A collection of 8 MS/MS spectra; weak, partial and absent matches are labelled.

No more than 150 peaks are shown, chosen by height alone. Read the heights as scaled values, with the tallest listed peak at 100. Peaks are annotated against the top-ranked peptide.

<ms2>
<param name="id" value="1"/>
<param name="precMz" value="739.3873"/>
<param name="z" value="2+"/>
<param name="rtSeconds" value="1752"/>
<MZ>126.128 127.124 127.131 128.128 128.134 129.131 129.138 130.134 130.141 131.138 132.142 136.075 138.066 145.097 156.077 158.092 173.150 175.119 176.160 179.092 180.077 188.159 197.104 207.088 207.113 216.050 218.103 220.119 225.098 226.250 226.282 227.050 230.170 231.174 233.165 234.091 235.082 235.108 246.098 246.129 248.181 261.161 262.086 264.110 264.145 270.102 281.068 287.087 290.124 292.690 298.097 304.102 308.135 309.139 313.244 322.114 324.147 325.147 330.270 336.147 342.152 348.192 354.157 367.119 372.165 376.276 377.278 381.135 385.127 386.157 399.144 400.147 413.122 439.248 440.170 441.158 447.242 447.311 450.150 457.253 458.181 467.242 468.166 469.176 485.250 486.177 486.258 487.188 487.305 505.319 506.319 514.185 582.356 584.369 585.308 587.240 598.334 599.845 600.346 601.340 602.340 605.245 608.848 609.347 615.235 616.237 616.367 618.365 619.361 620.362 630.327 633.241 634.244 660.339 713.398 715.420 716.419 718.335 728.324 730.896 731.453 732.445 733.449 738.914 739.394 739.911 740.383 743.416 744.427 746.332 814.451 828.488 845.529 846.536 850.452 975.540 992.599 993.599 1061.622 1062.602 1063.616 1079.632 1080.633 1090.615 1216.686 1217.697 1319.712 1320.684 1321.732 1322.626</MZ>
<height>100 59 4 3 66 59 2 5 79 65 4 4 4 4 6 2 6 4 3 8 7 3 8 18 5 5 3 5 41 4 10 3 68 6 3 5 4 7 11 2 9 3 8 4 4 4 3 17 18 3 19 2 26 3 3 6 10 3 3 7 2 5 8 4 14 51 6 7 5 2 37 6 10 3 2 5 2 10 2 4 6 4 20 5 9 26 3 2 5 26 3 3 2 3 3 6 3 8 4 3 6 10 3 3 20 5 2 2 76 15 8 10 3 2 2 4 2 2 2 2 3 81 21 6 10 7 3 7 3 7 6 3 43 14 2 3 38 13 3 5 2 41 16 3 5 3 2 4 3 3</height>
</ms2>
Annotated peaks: 376.276 y1, 505.319 y2, 619.361 y3, 732.445 y4, 845.529 y5, 992.599 y6, 1079.632 y7, 1216.686 y8, 608.848 y8++, 262.086 b2, 399.144 b3, 486.177 b4, 633.241 b5, 746.332 b6, 487.305 y2-H2O, 602.340 y3-NH3, 715.420 y4-NH3, 1061.622 y7-H2O, 1062.602 y7-NH3, 599.845 y8-H2O++, 381.135 b3-H2O, 468.166 b4-H2O, 615.235 b5-H2O, 728.324 b6-H2O, 234.091 a2, 458.181 a4, 718.335 a6, 197.104 internal HS-CO, 207.088 internal HS-H2O, 207.113 internal SF-CO, 225.098 internal HS, 233.165 internal FI-CO, 235.108 internal SF, 261.161 internal FI, 270.102 internal C(cam)H-CO, 298.097 internal C(cam)H, 348.192 internal SFI, 354.157 internal HSF-H2O, 367.119 internal C(cam)HS-H2O, 372.165 internal HSF, 385.127 internal C(cam)HS, 485.250 internal HSFI, 230.170 intact tag, 126.128 tag reporter, 127.124 tag reporter, 127.131 tag reporter, 128.128 tag reporter, 128.134 tag reporter, 129.131 tag reporter, 129.138 tag reporter, 130.134 tag reporter, 130.141 tag reporter, 131.138 tag reporter, 132.142 tag reporter isotope, 231.174 intact tag isotope, 377.278 y1 isotope, 400.147 b3 isotope, 486.258 internal HSFI isotope, 506.319 y2 isotope, 600.346 y8-H2O++ isotope, 609.347 y8++ isotope, 616.237 b5-H2O isotope, 620.362 y3 isotope, 634.244 b5 isotope, 716.419 y4-NH3 isotope, 733.449 y4 isotope, 846.536 y5 isotope, 993.599 y6 isotope, 1080.633 y7 isotope, 1217.697 y8 isotope
Candidate: TC(cam)HSFIINEK(tmt)
Estimated probability: 99%
Chemical formula: C62[13C]4H105N16[15N]O19S; Precursor mass error: +0.2 ppm; Precursor neutral mass: 1476.760 Da

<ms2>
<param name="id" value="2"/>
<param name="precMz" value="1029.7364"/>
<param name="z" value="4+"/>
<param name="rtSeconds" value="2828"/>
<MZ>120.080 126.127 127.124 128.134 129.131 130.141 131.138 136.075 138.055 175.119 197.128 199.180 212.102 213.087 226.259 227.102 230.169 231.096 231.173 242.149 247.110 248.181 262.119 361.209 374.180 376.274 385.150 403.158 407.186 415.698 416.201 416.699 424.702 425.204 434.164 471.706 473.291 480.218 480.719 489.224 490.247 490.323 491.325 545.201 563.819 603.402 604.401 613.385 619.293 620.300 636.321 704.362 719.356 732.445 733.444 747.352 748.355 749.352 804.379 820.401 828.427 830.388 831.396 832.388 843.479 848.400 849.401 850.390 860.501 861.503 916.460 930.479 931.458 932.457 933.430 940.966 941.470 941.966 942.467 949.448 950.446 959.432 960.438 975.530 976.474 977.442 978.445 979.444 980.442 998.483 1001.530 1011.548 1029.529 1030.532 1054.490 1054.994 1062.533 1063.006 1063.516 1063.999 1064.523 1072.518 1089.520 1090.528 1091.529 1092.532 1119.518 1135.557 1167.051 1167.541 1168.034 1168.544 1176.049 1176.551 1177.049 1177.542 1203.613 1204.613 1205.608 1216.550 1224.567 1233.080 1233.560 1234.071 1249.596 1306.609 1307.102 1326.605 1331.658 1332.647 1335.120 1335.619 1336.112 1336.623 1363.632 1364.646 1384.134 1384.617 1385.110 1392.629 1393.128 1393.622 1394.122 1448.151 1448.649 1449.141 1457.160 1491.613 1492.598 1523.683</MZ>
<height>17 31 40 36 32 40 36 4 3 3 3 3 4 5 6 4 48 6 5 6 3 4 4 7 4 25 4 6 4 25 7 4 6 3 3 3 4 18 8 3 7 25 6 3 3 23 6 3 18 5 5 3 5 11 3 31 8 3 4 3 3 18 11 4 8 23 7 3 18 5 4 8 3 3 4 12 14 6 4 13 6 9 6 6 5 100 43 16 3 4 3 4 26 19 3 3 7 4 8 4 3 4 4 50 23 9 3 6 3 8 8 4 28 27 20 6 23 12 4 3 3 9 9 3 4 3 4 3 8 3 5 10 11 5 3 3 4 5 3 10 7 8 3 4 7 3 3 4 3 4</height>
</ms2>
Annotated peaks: 376.274 y1, 490.323 y2, 603.402 y3, 732.445 y4, 860.501 y5, 975.530 y6, 1135.557 y7, 1249.596 y8, 1363.632 y9, 1523.683 y10, 940.966 y11++, 998.483 y12++, 1063.006 y13++, 1176.049 y15++, 1233.080 y16++, 1306.609 y17++, 1335.120 y18++, 1392.629 y19++, 361.209 b1, 490.247 b2, 619.293 b3, 747.352 b4, 848.400 b5, 977.442 b6, 1090.528 b7, 1203.613 b8, 1331.658 b9, 473.291 y2-NH3, 843.479 y5-NH3, 932.457 y11-NH3++, 1054.490 y13-NH3++, 1167.051 y15-H2O++, 1167.541 y15-NH3++, 1224.567 y16-NH3++, 1326.605 y18-NH3++, 1384.134 y19-NH3++, 1448.151 y20-NH3++, 830.388 b5-H2O, 959.432 b6-H2O, 1072.518 b7-H2O, 719.356 a4, 820.401 a5, 949.448 a6, 1062.533 a7, 212.102 internal NP, 213.087 internal TE-H2O, 227.102 internal PE, 231.096 internal TE, 242.149 internal LQ, 262.119 internal FN, 434.164 internal N(deam)GFN, 828.427 internal PEEDK(tmt), 120.080 immonium F, 230.169 intact tag, 126.127 tag reporter, 127.124 tag reporter, 128.134 tag reporter, 129.131 tag reporter, 130.141 tag reporter, 131.138 tag reporter, 231.173 intact tag isotope, 491.325 y2 isotope, 604.401 y3 isotope, 620.300 b3 isotope, 733.444 y4 isotope, 748.355 b4 isotope, 749.352 b4 2nd isotope, 831.396 b5-H2O isotope, 849.401 b5 isotope, 861.503 y5 isotope, 941.470 y11++ isotope, 941.966 y11++ 2nd isotope, 942.467 y11++ 3rd isotope, 950.446 a6 isotope, 960.438 b6-H2O isotope, 978.445 b6 isotope, 979.444 b6 2nd isotope, 980.442 b6 3rd isotope, 1054.994 y13-NH3++ isotope, 1063.516 y13++ isotope, 1091.529 b7 isotope, 1092.532 b7 2nd isotope, 1168.034 y15-NH3++ isotope, 1168.544 y15-NH3++ 2nd isotope, 1176.551 y15++ isotope, 1177.049 y15++ 2nd isotope, 1177.542 y15++ 3rd isotope, 1204.613 b8 isotope, 1205.608 b8 2nd isotope, 1307.102 y17++ isotope, 1335.619 y18++ isotope, 1336.112 y18++ 2nd isotope, 1336.623 y18++ 3rd isotope, 1364.646 y9 isotope, 1393.128 y19++ isotope, 1393.622 y19++ 2nd isotope, 1394.122 y19++ 3rd isotope, 1448.649 y20-NH3++ isotope, 1449.141 y20-NH3++ 2nd isotope
Candidate: (tmt)-MEEQTEILQN(deam)GFNPEEDK(tmt)C(cam)NNC(cam)DQELNK(tmt) picked at isotope +1
Estimated probability: 85%
Chemical formula: C162[13C]12H275N42[15N]3O63S3; Species: Homo sapiens; Precursor neutral mass: 4114.916 Da (M+1 peak)

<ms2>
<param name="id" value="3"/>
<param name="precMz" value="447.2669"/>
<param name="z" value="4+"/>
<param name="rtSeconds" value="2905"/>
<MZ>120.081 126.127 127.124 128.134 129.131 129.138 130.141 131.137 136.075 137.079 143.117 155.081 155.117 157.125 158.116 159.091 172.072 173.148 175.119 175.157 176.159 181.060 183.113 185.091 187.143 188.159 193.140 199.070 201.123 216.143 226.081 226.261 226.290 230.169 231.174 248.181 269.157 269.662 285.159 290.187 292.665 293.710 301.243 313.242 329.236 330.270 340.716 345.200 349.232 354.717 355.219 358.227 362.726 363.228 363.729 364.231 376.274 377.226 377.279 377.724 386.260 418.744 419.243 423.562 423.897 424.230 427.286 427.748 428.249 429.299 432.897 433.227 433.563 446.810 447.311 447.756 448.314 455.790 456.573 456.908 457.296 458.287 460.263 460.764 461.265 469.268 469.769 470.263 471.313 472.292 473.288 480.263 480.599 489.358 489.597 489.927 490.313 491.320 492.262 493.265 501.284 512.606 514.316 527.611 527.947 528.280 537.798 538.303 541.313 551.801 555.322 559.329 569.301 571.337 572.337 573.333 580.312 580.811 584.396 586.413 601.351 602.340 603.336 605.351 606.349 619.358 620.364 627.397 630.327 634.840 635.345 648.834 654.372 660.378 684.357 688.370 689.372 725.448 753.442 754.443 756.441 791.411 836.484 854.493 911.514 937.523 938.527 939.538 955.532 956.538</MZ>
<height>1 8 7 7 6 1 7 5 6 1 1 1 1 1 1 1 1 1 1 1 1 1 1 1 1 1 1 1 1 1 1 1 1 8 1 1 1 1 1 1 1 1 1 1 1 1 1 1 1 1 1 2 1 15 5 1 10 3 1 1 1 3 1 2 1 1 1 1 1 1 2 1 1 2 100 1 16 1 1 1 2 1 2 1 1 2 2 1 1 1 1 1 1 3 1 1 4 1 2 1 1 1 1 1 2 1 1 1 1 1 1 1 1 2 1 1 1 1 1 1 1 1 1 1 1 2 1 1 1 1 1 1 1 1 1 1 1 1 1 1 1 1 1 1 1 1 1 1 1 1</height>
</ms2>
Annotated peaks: 376.274 y1, 490.313 y2, 619.358 y3, 358.227 b2, 457.296 b3, 571.337 b4, 654.372 b5, 753.442 b6, 854.493 b7, 955.532 b8, 473.288 y2-NH3, 601.351 y3-H2O, 836.484 b7-H2O, 937.523 b8-H2O, 429.299 a3, 725.448 a6, 230.169 intact tag, 126.127 tag reporter, 127.124 tag reporter, 128.134 tag reporter, 129.131 tag reporter, 129.138 tag reporter, 130.141 tag reporter, 131.137 tag reporter, 231.174 intact tag isotope, 377.279 y1 isotope, 491.320 y2 isotope, 572.337 b4 isotope, 620.364 y3 isotope, 754.443 b6 isotope, 938.527 b8-H2O isotope, 939.538 b8-H2O 2nd isotope, 956.538 b8 isotope
Candidate: (tmt)-AGVNT(-h2o)VTTLVENK(tmt)
Estimated probability: 65%
Alternatives: (tmt)-AGVNTVT(-h2o)TLVENK(tmt) (20%)
These differ only in where the modification sits.
Species: Homo sapiens; Precursor neutral mass: 1785.038 Da

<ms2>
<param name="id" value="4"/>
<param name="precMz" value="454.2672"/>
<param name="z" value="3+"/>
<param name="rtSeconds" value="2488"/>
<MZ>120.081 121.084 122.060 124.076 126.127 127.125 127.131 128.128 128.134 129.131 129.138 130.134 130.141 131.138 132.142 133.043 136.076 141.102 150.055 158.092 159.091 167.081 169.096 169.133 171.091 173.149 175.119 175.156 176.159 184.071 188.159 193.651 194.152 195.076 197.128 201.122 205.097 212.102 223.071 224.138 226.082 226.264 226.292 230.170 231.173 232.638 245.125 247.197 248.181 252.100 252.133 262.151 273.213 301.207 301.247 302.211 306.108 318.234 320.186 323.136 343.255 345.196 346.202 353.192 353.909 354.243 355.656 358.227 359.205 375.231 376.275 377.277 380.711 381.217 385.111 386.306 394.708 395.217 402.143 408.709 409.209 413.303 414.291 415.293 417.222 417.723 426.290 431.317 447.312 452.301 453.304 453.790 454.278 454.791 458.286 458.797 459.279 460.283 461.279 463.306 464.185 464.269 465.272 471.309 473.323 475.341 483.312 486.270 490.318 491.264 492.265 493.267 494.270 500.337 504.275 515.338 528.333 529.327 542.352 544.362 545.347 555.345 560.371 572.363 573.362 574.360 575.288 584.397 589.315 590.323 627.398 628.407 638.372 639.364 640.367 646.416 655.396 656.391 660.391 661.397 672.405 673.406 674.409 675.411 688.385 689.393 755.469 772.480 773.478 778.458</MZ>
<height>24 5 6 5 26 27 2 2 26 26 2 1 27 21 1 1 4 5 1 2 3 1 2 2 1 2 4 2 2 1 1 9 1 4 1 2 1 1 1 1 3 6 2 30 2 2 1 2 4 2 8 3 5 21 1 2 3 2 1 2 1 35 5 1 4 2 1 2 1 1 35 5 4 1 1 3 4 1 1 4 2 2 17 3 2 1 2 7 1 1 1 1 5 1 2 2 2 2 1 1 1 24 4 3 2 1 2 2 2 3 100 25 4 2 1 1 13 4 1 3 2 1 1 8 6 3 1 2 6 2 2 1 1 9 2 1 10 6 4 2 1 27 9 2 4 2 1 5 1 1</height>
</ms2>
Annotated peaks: 376.275 y1, 475.341 y2, 544.362 y3, 673.406 y4, 772.480 y5, 345.196 b1, 492.265 b2, 589.315 b3, 688.385 b4, 655.396 y4-H2O, 464.269 a2, 660.391 a4, 141.102 internal S(-h2o)V-CO, 169.096 internal S(-h2o)V, 169.133 internal PV-CO, 197.128 internal PV, 120.081 immonium F, 230.170 intact tag, 126.127 tag reporter, 127.125 tag reporter, 127.131 tag reporter, 128.128 tag reporter, 128.134 tag reporter, 129.131 tag reporter, 129.138 tag reporter, 130.134 tag reporter, 130.141 tag reporter, 131.138 tag reporter, 121.084 immonium F isotope, 132.142 tag reporter isotope, 231.173 intact tag isotope, 346.202 b1 isotope, 377.277 y1 isotope, 465.272 a2 isotope, 493.267 b2 isotope, 494.270 b2 2nd isotope, 590.323 b3 isotope, 661.397 a4 isotope, 674.409 y4 isotope, 675.411 y4 2nd isotope, 689.393 b4 isotope, 773.478 y5 isotope
Candidate: (tmt)-DFPVES(-h2o)VK(tmt)
Estimated probability: 50%
Alternatives: (tmt)-DFPVE(-h2o)SVK(tmt) (35%)
These differ only in where the modification sits.
Species: Homo sapiens; Precursor neutral mass: 1359.780 Da

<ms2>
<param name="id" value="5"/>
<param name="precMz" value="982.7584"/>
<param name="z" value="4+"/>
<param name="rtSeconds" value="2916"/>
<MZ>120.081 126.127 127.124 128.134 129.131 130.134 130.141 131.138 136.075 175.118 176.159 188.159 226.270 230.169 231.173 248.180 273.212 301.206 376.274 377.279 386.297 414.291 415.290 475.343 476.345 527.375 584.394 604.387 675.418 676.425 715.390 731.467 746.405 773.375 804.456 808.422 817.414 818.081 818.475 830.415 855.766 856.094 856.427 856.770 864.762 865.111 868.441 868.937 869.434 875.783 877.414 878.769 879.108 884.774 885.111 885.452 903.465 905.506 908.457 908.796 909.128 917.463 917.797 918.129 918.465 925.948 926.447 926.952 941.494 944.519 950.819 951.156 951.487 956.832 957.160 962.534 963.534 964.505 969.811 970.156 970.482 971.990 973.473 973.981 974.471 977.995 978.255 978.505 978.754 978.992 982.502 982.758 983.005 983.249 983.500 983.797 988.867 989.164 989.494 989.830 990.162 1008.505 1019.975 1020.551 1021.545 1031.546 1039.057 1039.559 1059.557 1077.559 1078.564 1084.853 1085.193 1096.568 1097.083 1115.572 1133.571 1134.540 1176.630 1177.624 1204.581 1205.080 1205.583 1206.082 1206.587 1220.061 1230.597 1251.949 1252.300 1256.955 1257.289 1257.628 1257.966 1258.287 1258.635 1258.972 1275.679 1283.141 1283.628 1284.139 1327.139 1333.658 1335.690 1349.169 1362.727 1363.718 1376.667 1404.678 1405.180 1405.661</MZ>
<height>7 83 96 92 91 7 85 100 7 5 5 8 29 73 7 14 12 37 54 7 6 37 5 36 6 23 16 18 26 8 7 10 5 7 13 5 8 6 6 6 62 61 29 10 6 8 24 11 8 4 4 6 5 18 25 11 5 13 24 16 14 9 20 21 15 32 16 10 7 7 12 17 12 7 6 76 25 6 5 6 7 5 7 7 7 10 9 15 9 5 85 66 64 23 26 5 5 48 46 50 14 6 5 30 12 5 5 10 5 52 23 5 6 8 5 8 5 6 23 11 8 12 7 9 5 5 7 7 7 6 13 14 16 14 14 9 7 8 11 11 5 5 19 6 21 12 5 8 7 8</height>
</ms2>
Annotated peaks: 376.274 y1, 475.343 y2, 604.387 y3, 675.418 y4, 804.456 y5, 905.506 y6, 962.534 y7, 1077.559 y8, 1176.630 y9, 1275.679 y10, 1362.727 y11, 1039.057 y15++, 1096.568 y16++, 864.762 y19+++, 1404.678 y21++, 969.811 y22+++, 301.206 b1, 414.291 b2, 527.375 b3, 584.394 b4, 731.467 b5, 1020.551 b8, 1335.690 b11, 746.405 b12++, 868.441 b14++, 925.948 b15++, 817.414 b18+++, 1283.141 b19++, 855.766 b19+++, 884.774 b20+++, 917.797 b21+++, 950.819 b22+++, 989.164 b23+++, 1084.853 b26+++, 944.519 y7-H2O, 1059.557 y8-H2O, 273.212 a1, 386.297 a2, 977.995 prec-H2O++++, 978.255 prec-NH3++++, 982.502 prec++++, 715.390 internal DK(tmt)NQ, 120.081 immonium F, 230.169 intact tag, 126.127 tag reporter, 127.124 tag reporter, 128.134 tag reporter, 129.131 tag reporter, 130.134 tag reporter, 130.141 tag reporter, 131.138 tag reporter, 231.173 intact tag isotope, 377.279 y1 isotope, 415.290 b2 isotope, 476.345 y2 isotope, 676.425 y4 isotope, 856.094 b19+++ isotope, 856.427 b19+++ 2nd isotope, 868.937 b14++ isotope, 869.434 b14++ 2nd isotope, 885.111 b20+++ isotope, 885.452 b20+++ 2nd isotope, 918.129 b21+++ isotope, 918.465 b21+++ 2nd isotope, 926.447 b15++ isotope, 926.952 b15++ 2nd isotope, 951.156 b22+++ isotope, 951.487 b22+++ 2nd isotope, 963.534 y7 isotope, 978.505 prec-NH3++++ isotope, 978.754 prec-NH3++++ 2nd isotope, 982.758 prec++++ isotope, 983.005 prec++++ 2nd isotope, 983.249 prec++++ 3rd isotope, 989.494 b23+++ isotope, 989.830 b23+++ 2nd isotope, 990.162 b23+++ 3rd isotope, 1039.559 y15++ isotope, 1078.564 y8 isotope, 1085.193 b26+++ isotope, 1177.624 y9 isotope, 1363.718 y11 isotope, 1405.180 y21++ isotope
Candidate: (tmt)-ALLGFSSDVTDREDDK(tmt)NQDSVVN(deam)GTEAEVK(tmt) picked at isotope +1
Estimated probability: 90%
Chemical formula: C158[13C]12H275N40[15N]3O62; Species: Homo sapiens; Precursor neutral mass: 3927.004 Da (M+1 peak)

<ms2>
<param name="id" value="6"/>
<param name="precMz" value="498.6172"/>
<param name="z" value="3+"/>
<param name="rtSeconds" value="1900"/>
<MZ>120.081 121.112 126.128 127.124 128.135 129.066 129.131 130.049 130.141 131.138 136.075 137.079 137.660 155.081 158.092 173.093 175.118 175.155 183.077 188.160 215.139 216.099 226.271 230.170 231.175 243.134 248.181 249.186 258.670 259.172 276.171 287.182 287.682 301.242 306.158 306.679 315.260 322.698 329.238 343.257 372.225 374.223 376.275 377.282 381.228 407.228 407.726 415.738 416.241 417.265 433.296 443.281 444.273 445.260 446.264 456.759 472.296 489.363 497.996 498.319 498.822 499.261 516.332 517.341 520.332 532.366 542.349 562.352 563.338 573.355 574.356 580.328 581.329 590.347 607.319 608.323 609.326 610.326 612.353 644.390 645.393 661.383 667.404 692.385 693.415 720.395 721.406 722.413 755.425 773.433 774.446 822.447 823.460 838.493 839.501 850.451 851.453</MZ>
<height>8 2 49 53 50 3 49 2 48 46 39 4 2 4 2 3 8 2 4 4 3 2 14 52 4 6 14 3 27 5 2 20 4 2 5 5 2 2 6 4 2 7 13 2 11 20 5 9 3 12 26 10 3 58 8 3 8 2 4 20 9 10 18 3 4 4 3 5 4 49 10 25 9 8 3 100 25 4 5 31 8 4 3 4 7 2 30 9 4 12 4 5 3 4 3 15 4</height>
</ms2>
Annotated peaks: 376.275 y1, 516.332 y3, 258.670 y3++, 573.355 y4, 287.182 y4++, 644.390 y5, 322.698 y5++, 773.433 y6, 374.223 b2, 445.260 b3, 608.323 b4, 721.406 b5, 850.451 b6, 755.425 y6-H2O, 417.265 a3, 580.328 a4, 693.415 a5, 129.066 internal AG, 215.139 internal LE-CO, 243.134 internal LE, 136.075 immonium Y, 230.170 intact tag, 126.128 tag reporter, 127.124 tag reporter, 128.135 tag reporter, 129.131 tag reporter, 130.141 tag reporter, 131.138 tag reporter, 137.079 immonium Y isotope, 231.175 intact tag isotope, 259.172 y3++ isotope, 287.682 y4++ isotope, 377.282 y1 isotope, 446.264 b3 isotope, 574.356 y4 isotope, 581.329 a4 isotope, 609.326 b4 isotope, 610.326 b4 2nd isotope, 645.393 y5 isotope, 722.413 b5 isotope, 851.453 b6 isotope
Candidate: (tmt)-GSAYLEAGGT(-h2o)K(tmt)
Estimated probability: 85%
Chemical formula: C61[13C]8H110N14[15N]2O20; Precursor mass error: +0.4 ppm; Species: Homo sapiens; Precursor neutral mass: 1492.830 Da

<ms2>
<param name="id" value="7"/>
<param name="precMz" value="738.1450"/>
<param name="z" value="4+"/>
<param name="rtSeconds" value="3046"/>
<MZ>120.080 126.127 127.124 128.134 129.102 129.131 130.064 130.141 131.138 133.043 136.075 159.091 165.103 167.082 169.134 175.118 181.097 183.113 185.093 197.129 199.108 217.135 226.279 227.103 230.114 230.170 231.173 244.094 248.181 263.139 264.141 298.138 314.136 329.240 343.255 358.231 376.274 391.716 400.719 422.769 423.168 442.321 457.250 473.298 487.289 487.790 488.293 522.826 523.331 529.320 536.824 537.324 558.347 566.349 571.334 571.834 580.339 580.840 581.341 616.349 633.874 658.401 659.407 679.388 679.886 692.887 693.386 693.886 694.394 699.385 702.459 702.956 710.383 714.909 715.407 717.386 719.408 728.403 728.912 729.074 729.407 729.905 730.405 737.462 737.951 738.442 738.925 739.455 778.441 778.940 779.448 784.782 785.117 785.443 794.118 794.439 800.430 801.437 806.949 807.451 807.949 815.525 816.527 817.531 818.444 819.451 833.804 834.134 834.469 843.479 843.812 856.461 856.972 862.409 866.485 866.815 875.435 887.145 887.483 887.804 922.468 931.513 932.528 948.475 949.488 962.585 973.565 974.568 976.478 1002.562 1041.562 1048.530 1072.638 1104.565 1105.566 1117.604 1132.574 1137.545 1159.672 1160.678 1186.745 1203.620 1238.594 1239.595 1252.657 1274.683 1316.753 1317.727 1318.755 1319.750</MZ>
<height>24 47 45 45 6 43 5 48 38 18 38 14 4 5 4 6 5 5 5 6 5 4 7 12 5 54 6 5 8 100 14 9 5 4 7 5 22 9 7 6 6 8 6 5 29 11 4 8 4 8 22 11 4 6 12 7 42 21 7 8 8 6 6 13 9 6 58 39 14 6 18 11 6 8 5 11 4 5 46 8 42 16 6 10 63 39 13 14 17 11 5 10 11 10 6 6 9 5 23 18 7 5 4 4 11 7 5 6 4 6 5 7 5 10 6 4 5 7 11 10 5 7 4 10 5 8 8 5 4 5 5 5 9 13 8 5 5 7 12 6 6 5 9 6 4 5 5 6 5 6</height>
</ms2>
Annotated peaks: 263.139 y2, 423.168 y3, 922.468 y7, 1137.545 y9, 1238.594 y10, 358.231 b1, 422.769 b3++, 973.565 b4, 487.289 b4++, 1072.638 b5, 536.824 b5++, 1159.672 b6, 580.339 b6++, 693.386 b8++, 728.912 b9++, 778.441 b10++, 806.949 b11++, 794.118 b18+++, 571.334 b6-H2O++, 167.082 internal SP-H2O, 169.134 internal PV-CO, 185.093 internal SP, 197.129 internal PV, 199.108 internal PE-CO, 227.103 internal PE, 298.138 internal PEA, 314.136 internal SPE, 616.349 internal K(tmt)EE, 120.080 immonium F, 133.043 immonium C(cam), 230.170 intact tag, 126.127 tag reporter, 127.124 tag reporter, 128.134 tag reporter, 129.131 tag reporter, 130.141 tag reporter, 131.138 tag reporter, 231.173 intact tag isotope, 264.141 y2 isotope, 487.790 b4++ isotope, 488.293 b4++ 2nd isotope, 537.324 b5++ isotope, 571.834 b6-H2O++ isotope, 580.840 b6++ isotope, 581.341 b6++ 2nd isotope, 693.886 b8++ isotope, 694.394 b8++ 2nd isotope, 729.407 b9++ isotope, 729.905 b9++ 2nd isotope, 730.405 b9++ 3rd isotope, 778.940 b10++ isotope, 779.448 b10++ 2nd isotope, 807.451 b11++ isotope, 807.949 b11++ 2nd isotope, 974.568 b4 isotope, 1160.678 b6 isotope, 1239.595 y10 isotope
Candidate: (tmt)-QK(tmt)EEVSPEAVGVTSQRPVFC(cam)PF
Estimated probability: 99%
Chemical formula: C126[13C]8H211N31[15N]2O39S; Precursor mass error: +1.3 ppm; Species: Homo sapiens; Precursor neutral mass: 2948.551 Da

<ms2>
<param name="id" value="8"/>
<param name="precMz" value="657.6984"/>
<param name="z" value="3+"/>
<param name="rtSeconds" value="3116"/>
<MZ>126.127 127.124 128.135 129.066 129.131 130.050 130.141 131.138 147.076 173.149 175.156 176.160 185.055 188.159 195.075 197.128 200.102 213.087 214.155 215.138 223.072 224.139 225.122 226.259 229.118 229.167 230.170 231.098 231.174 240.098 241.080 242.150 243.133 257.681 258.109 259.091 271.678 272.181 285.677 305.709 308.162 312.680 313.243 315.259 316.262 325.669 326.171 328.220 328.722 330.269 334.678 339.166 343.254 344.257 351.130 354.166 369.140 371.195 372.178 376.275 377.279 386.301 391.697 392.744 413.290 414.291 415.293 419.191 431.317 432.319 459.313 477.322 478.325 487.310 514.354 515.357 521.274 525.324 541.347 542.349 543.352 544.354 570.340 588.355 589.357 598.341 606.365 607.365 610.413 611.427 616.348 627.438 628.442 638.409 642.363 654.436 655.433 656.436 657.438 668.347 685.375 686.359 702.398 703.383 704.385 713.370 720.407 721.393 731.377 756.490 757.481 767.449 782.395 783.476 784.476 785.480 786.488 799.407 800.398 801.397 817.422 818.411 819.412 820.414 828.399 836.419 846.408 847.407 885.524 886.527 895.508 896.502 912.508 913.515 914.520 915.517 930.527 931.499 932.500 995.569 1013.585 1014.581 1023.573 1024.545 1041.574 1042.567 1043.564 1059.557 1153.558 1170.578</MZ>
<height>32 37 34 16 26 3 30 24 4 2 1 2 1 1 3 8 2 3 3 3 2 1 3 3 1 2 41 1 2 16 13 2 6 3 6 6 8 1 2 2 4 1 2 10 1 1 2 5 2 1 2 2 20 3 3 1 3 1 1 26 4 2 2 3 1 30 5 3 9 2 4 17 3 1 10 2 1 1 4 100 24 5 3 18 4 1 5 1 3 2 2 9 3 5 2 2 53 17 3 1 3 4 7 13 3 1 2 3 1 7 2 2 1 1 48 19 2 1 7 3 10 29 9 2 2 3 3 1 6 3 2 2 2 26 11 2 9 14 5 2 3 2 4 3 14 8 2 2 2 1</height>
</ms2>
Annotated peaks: -
Candidate: no confident match
Precursor neutral mass: 1970.073 Da

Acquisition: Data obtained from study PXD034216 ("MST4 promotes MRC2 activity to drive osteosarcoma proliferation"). Organism(s): Homo sapiens. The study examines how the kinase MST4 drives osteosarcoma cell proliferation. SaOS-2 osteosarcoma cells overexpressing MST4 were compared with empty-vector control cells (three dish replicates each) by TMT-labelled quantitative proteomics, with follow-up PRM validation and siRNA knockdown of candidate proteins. Experimental condition: strain: SaOS-2; material: osteosarcoma cells; tmt mix: MST4 overexpression and empty vector control, three replicates each. Enzymatic digestion was performed using trypsin. How were the spectra acquired? On Orbitrap Fusion, using HCD.